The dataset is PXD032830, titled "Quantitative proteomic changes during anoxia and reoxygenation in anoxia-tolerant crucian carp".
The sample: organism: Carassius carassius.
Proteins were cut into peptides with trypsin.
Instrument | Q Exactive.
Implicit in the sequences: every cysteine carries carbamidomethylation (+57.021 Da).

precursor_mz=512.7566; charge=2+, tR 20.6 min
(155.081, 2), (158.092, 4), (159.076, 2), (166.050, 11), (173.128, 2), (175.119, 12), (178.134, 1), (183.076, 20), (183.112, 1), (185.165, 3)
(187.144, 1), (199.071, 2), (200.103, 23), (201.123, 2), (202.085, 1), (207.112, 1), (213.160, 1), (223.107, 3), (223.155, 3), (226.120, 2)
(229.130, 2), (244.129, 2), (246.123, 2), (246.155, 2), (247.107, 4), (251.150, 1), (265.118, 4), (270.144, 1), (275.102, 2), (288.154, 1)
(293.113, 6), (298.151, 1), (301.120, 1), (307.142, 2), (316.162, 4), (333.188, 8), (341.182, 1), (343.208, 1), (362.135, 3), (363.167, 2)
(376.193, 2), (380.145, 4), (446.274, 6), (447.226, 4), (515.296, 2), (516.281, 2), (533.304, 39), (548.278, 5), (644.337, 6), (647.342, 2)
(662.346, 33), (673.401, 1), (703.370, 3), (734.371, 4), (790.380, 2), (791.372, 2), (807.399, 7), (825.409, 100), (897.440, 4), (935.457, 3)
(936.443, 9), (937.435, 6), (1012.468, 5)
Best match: AQYESLSAR (confident, 99%)
Formula: C43H69N13O16 | Theoretical neutral mass: 1023.4985 Da | Matched intensity: 79%
Peak identities: 825.409 y7; 533.304 y5; 662.346 y6; 200.103 b2; 183.076 b2-NH3; 175.119 y1; 936.443 y8-NH3; 333.188 y3; 807.399 y7-H2O; 644.337 y6-H2O; 446.274 y4; 293.113 internal YE; 380.145 internal YES; 158.092 y1-NH3; 316.162 y3-NH3; 265.118 internal YE-CO; 935.457 y8-H2O; 362.135 internal YES-H2O; 173.128 internal SL-CO; 229.130 y2-NH3; 516.281 y5-NH3; 246.155 y2; 201.123 internal SL; 515.296 y5-H2O; 363.167 b3; 275.102 internal YE-H2O; 159.076 internal SA; 288.154 internal SLS; 270.144 internal SLS-H2O; 183.112 internal SL-H2O